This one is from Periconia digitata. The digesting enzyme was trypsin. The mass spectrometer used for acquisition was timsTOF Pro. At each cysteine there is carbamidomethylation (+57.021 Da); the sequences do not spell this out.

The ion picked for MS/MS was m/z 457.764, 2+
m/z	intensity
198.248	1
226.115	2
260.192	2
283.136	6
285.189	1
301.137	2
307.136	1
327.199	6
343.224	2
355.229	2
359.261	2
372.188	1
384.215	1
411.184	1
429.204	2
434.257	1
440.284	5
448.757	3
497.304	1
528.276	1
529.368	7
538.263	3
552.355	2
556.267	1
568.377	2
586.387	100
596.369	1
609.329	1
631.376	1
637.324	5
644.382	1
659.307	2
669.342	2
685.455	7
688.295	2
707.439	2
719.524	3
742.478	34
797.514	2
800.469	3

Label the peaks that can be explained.
260.19 y2 +LK | 359.26 y3 +V | 529.37 y5 +AV | 586.39 y6 +G | 685.46 y7 +V | 742.48 y8 +G | 556.27 b7 | 285.19 y6-NH3^2+ | 538.26 b7-H2O | 637.32 b8-H2O | 528.28 a7 | 448.76 precursor-H2O^2+ | 327.20 internal VGAV

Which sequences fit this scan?
GDGVGAVVLK [confident, 99%]

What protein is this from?
Polyketide synthase (PDIGIT_LOCUS13722, A0A9W4USX0), residues 611 to 620.

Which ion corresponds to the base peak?
The peak at m/z 586.387 belongs to y6, i.e. the last 6 residues (GAVVLK), charge 1+.